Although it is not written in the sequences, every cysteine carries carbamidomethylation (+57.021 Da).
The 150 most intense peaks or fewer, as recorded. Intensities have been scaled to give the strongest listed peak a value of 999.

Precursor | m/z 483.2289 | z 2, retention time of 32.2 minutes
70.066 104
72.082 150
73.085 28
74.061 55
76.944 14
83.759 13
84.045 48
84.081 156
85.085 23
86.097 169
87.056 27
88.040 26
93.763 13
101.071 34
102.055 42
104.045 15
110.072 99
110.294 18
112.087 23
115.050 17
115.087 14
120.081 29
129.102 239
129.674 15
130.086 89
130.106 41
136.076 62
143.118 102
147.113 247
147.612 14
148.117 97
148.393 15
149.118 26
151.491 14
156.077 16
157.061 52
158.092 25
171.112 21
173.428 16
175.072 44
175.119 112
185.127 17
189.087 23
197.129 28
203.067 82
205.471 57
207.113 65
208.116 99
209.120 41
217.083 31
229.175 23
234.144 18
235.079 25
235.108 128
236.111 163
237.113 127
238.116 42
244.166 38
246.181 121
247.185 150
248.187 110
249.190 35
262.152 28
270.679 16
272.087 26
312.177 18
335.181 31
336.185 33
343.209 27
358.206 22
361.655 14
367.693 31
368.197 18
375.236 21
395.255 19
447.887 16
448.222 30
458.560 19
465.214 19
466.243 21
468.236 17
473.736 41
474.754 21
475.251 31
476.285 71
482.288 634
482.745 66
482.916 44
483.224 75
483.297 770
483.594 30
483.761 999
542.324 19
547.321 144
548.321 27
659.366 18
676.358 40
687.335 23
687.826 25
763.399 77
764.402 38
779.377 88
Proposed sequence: SDSEATISR (prob. 0.99)
Modifications: none; Formula: C37H64N12O18; Theoretical neutral mass: 964.4462 Da; Error: -3.0 ppm; Share of listed intensity explained: 15%; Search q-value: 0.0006; Organism: Homo sapiens
Annotated peaks: 175.119 -> y_1; 262.152 -> y_2; 375.236 -> y_3; 476.285 -> y_4; 547.321 -> y_5; 676.358 -> y_6; 763.399 -> y_7; 203.067 -> b_2; 158.092 -> y_1-NH3; 358.206 -> y_3-NH3; 272.087 -> b_3-H2O; 175.072 -> a_2; 74.061 -> immonium T; 84.045 -> immonium E-H2O; 86.097 -> immonium L/I; 88.040 -> immonium D; 102.055 -> immonium E; 112.087 -> immonium R-NH3; 548.321 -> y_5 13C; 764.402 -> y_7 13C

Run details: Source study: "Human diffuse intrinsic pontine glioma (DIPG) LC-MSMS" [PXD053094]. Sample origin: Homo sapiens. Recorded for this sample: material: anti-Flag immunoprecipitate from whole-cell lysate; extract: Flag affinity pull-down, SDS-PAGE gel bands. Protease used: trypsin. These are HCD spectra acquired on Q Exactive HF.